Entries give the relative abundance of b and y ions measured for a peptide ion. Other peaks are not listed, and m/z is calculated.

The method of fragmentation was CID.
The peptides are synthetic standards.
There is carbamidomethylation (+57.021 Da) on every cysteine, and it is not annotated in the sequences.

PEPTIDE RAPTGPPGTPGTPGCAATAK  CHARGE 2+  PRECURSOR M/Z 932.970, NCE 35
Masse 319.1976 Int. 8 y3; Masse 390.2347 Int. 6 y4; Masse 426.2459 Int. 5 b4;
Masse 461.2718 Int. 8 y5; Masse 466.7511 Int. 1 b10++; Masse 467.2266 Int. 1 y10++;
Masse 483.2674 Int. 9 b5; Masse 495.2618 Int. 2 b11++; Masse 545.7856 Int. 3 b12++;
Masse 566.2768 Int. 1 y12++; Masse 580.3202 Int. 6 b6; Masse 594.3120 Int. 1 b13++;
Masse 621.3025 Int. 5 y6; Masse 643.3139 Int. 2 y14++; Masse 677.3729 Int. 2 b7;
Masse 678.3239 Int. 5 y7; Masse 691.8403 Int. 2 y15++; Masse 702.8381 Int. 6 b15++;
Masse 720.3510 Int. 2 y16++; Masse 734.3944 Int. 6 b8; Masse 738.3566 Int. 10 b16++;
Masse 773.8752 Int. 17 b17++; Masse 775.3767 Int. 70 y8; Masse 819.4012 Int. 7 y18++;
Masse 824.3990 Int. 10 b18++; Masse 835.4421 Int. 73 b9; Masse 854.9198 Int. 5 y19++;
Masse 859.9176 Int. 16 b19++; Masse 876.4244 Int. 9 y9; Masse 989.5163 Int. 9 b11;
Masse 1030.4987 Int. 56 y11; Masse 1090.5640 Int. 100 b12; Masse 1131.5463 Int. 3 y12;
Masse 1187.6167 Int. 2 b13; Masse 1244.6382 Int. 7 b14; Masse 1285.6205 Int. 4 y14;
Masse 1382.6732 Int. 4 y15; Masse 1404.6688 Int. 6 b15; Masse 1439.6947 Int. 5 y16;
Masse 1475.7059 Int. 12 b16; Masse 1546.7430 Int. 20 b17; Masse 1637.7952 Int. 6 y18;
Masse 1647.7908 Int. 9 b18; Masse 1708.8323 Int. 1 y19; Masse 1718.8279 Int. 5 b19

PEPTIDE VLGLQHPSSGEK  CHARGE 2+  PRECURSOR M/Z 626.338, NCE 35
Masse 213.1598 Int. 6 b2; Masse 270.1812 Int. 15 b3; Masse 276.1554 Int. 1 y2;
Masse 333.1768 Int. 2 y3; Masse 371.1799 Int. 2 y7++; Masse 373.2214 Int. 1 b7++;
Masse 383.2653 Int. 8 b4; Masse 420.2089 Int. 4 y4; Masse 435.2092 Int. 1 y8++;
Masse 460.2534 Int. 1 b9++; Masse 491.7513 Int. 6 y9++; Masse 507.2409 Int. 6 y5;
Masse 511.3239 Int. 14 b5; Masse 520.2620 Int. 100 y10++; Masse 553.2855 Int. 2 b11++;
Masse 576.8040 Int. 26 y11++; Masse 604.2937 Int. 75 y6; Masse 648.3828 Int. 40 b6;
Masse 741.3526 Int. 55 y7; Masse 745.4355 Int. 2 b7; Masse 832.4676 Int. 2 b8;
Masse 869.4112 Int. 25 y8; Masse 919.4996 Int. 2 b9; Masse 976.5211 Int. 2 b10;
Masse 982.4952 Int. 3 y9; Masse 1039.5167 Int. 32 y10; Masse 1105.5636 Int. 13 b11;
Masse 1152.6007 Int. 1 y11

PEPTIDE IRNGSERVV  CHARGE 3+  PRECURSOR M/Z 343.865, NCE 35
Masse 118.0863 Int. 10 y1; Masse 135.5999 Int. 1 b2++; Masse 187.1315 Int. 1 y3++;
Masse 192.6213 Int. 1 b3++; Masse 217.1547 Int. 5 y2; Masse 221.1321 Int. 9 b4++;
Masse 251.6528 Int. 5 y4++; Masse 264.6481 Int. 44 b5++; Masse 270.1924 Int. 8 b2;
Masse 295.1689 Int. 15 y5++; Masse 323.6796 Int. 5 y6++; Masse 329.1694 Int. 19 b6++;
Masse 373.2558 Int. 37 y3; Masse 380.7010 Int. 7 y7++; Masse 384.2354 Int. 10 b3;
Masse 407.2199 Int. 18 b7++; Masse 441.2568 Int. 12 b4; Masse 456.7541 Int. 100 b8++;
Masse 458.7516 Int. 52 y8++; Masse 502.2984 Int. 88 y4; Masse 528.2889 Int. 5 b5;
Masse 589.3304 Int. 8 y5; Masse 646.3519 Int. 1 y6; Masse 657.3315 Int. 1 b6

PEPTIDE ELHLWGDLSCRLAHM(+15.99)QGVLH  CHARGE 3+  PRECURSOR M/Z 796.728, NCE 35
Masse 243.1339 Int. 1 b2; Masse 247.1421 Int. 1 b4++; Masse 269.1608 Int. 4 y2;
Masse 277.1583 Int. 1 y5++; Masse 340.1818 Int. 1 b5++; Masse 368.2292 Int. 1 y3;
Masse 380.1928 Int. 12 b3; Masse 419.2054 Int. 2 y7++; Masse 425.2507 Int. 2 y4;
Masse 426.2060 Int. 1 b7++; Masse 493.2769 Int. 8 b4; Masse 511.2660 Int. 2 y9++;
Masse 526.2640 Int. 2 b9++; Masse 553.3093 Int. 4 y5; Masse 589.3166 Int. 2 y10++;
Masse 606.2793 Int. 2 b10++; Masse 669.3319 Int. 6 y11++; Masse 679.3562 Int. 8 b5;
Masse 684.3299 Int. 7 b11++; Masse 700.3447 Int. 6 y6; Masse 712.8479 Int. 7 y12++;
Masse 736.3777 Int. 4 b6; Masse 740.8719 Int. 15 b12++; Masse 769.3900 Int. 100 y13++;
Masse 776.3904 Int. 15 b13++; Masse 826.9034 Int. 2 y14++; Masse 837.4036 Int. 6 y7;
Masse 851.4046 Int. 7 b7; Masse 908.4407 Int. 5 y8; Masse 982.4669 Int. 4 b16++;
Masse 1010.9777 Int. 6 b17++; Masse 1021.5248 Int. 7 y9; Masse 1060.5118 Int. 5 b18++;
Masse 1130.0674 Int. 3 y19++; Masse 1177.6259 Int. 1 y10; Masse 1211.5514 Int. 1 b10;
Masse 1337.6565 Int. 1 y11; Masse 1480.7366 Int. 1 b12; Masse 1537.7726 Int. 1 y13;
Masse 1551.7737 Int. 1 b13

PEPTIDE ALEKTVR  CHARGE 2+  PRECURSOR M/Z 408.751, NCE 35
Masse 175.1190 Int. 28 y1; Masse 185.1284 Int. 30 b2; Masse 252.1686 Int. 8 y4++;
Masse 272.1605 Int. 11 b5++; Masse 274.1874 Int. 27 y2; Masse 314.1711 Int. 19 b3;
Masse 316.6899 Int. 33 y5++; Masse 373.2320 Int. 62 y6++; Masse 375.2350 Int. 51 y3;
Masse 442.2660 Int. 7 b4; Masse 503.3300 Int. 61 y4; Masse 543.3137 Int. 5 b5;
Masse 632.3726 Int. 100 y5; Masse 642.3821 Int. 11 b6; Masse 745.4567 Int. 1 y6

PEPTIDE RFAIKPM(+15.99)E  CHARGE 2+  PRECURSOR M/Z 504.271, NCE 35
Masse 148.0604 Int. 11 y1; Masse 295.0958 Int. 9 y2; Masse 304.1768 Int. 6 b2;
Masse 308.7001 Int. 3 b5++; Masse 317.1674 Int. 2 y5++; Masse 357.2265 Int. 11 b6++;
Masse 375.2139 Int. 13 b3; Masse 392.1486 Int. 59 y3; Masse 426.2202 Int. 5 y7++;
Masse 430.7442 Int. 39 b7++; Masse 488.2980 Int. 38 b4; Masse 520.2436 Int. 8 y4;
Masse 616.3929 Int. 100 b5; Masse 633.3276 Int. 11 y5; Masse 704.3647 Int. 4 y6;
Masse 713.4457 Int. 3 b6; Masse 851.4332 Int. 6 y7; Masse 860.4811 Int. 12 b7

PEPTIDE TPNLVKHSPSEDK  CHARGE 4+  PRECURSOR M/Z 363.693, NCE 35
Masse 147.1128 Int. 6 y1; Masse 196.0948 Int. 1 y3++; Masse 199.1077 Int. 2 b2;
Masse 239.6108 Int. 1 y4++; Masse 262.1397 Int. 6 y2; Masse 264.1572 Int. 1 b7+++;
Masse 267.1242 Int. 1 y7+++; Masse 288.1372 Int. 6 y5++; Masse 293.1678 Int. 2 b8+++;
Masse 313.1506 Int. 1 b3; Masse 325.5188 Int. 1 b9+++; Masse 327.2027 Int. 1 b6++;
Masse 331.6532 Int. 4 y6++; Masse 342.8453 Int. 1 y9+++; Masse 380.5400 Int. 1 y10+++;
Masse 395.7321 Int. 3 b7++; Masse 397.5436 Int. 4 b11+++; Masse 400.1827 Int. 3 y7++;
Masse 426.2347 Int. 2 b4; Masse 435.8860 Int. 10 b12+++; Masse 439.2481 Int. 6 b8++;
Masse 450.9052 Int. 100 y12+++; Masse 464.2302 Int. 2 y8++; Masse 478.2144 Int. 2 y4;
Masse 487.7745 Int. 5 b9++; Masse 513.7643 Int. 2 y9++; Masse 525.3031 Int. 1 b5;
Masse 531.2905 Int. 1 b10++; Masse 570.3064 Int. 2 y10++; Masse 575.2672 Int. 3 y5;
Masse 595.8118 Int. 1 b11++; Masse 627.3279 Int. 1 y11++; Masse 653.3253 Int. 1 b12++;
Masse 653.3981 Int. 1 b6; Masse 662.2991 Int. 1 y6; Masse 675.8542 Int. 1 y12++;
Masse 790.4570 Int. 1 b7; Masse 799.3581 Int. 1 y7; Masse 877.4890 Int. 1 b8;
Masse 974.5418 Int. 1 b9

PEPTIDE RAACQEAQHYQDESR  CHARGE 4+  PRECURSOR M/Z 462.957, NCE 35
Masse 150.0949 Int. 1 b3++; Masse 175.1190 Int. 1 y1; Masse 196.1004 Int. 1 y3++;
Masse 228.1455 Int. 3 b2; Masse 230.1103 Int. 9 b4++; Masse 253.6139 Int. 1 y4++;
Masse 262.1510 Int. 2 y2; Masse 294.1396 Int. 14 b5++; Masse 299.1826 Int. 11 b3;
Masse 312.1386 Int. 1 y7+++; Masse 317.6432 Int. 2 y5++; Masse 351.4945 Int. 1 b9+++;
Masse 358.6609 Int. 35 b6++; Masse 378.5038 Int. 4 y9+++; Masse 391.1936 Int. 2 y3;
Masse 394.1794 Int. 12 b7++; Masse 399.1748 Int. 1 y6++; Masse 405.8490 Int. 1 b10+++;
Masse 421.5181 Int. 2 y10+++; Masse 448.5352 Int. 6 b11+++; Masse 458.2087 Int. 2 b8++;
Masse 459.2133 Int. 1 b4; Masse 467.7043 Int. 1 y7++; Masse 486.8775 Int. 1 b12+++;
Masse 506.2205 Int. 7 y4; Masse 517.5478 Int. 2 y12+++; Masse 526.7382 Int. 2 b9++;
Masse 529.8917 Int. 1 b13+++; Masse 531.7336 Int. 26 y8++; Masse 541.2269 Int. 1 y13+++;
Masse 558.9023 Int. 2 b14+++; Masse 564.9059 Int. 1 y14+++; Masse 567.2521 Int. 100 y9++;
Masse 587.2719 Int. 7 b5; Masse 608.2698 Int. 2 b10++; Masse 631.7734 Int. 66 y10++;
Masse 634.2791 Int. 1 y5; Masse 672.2991 Int. 1 b11++; Masse 695.8027 Int. 10 y11++;
Masse 716.3145 Int. 2 b6; Masse 729.8126 Int. 1 b12++; Masse 775.8181 Int. 1 y12++;
Masse 787.3516 Int. 1 b7; Masse 797.3424 Int. 1 y6; Masse 934.4013 Int. 1 y7

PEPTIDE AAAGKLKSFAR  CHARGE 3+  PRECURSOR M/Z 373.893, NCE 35
Masse 143.0815 Int. 7 b2; Masse 175.1190 Int. 1 y1; Masse 197.1159 Int. 1 y3++;
Masse 200.1212 Int. 1 b5++; Masse 214.1186 Int. 1 b3; Masse 240.6319 Int. 2 y4++;
Masse 246.1561 Int. 2 y2; Masse 271.1401 Int. 1 b4; Masse 304.6794 Int. 1 y5++;
Masse 320.7107 Int. 2 b7++; Masse 361.2214 Int. 1 y6++; Masse 364.2267 Int. 1 b8++;
Masse 393.2245 Int. 1 y3; Masse 399.2350 Int. 1 b5; Masse 425.2689 Int. 1 y7++;
Masse 437.7609 Int. 1 b9++; Masse 453.7796 Int. 8 y8++; Masse 480.2565 Int. 6 y4;
Masse 489.2982 Int. 100 y9++; Masse 512.3191 Int. 1 b6; Masse 524.8167 Int. 17 y10++;
Masse 608.3515 Int. 1 y5; Masse 640.4141 Int. 1 b7; Masse 721.4355 Int. 1 y6;
Masse 727.4461 Int. 1 b8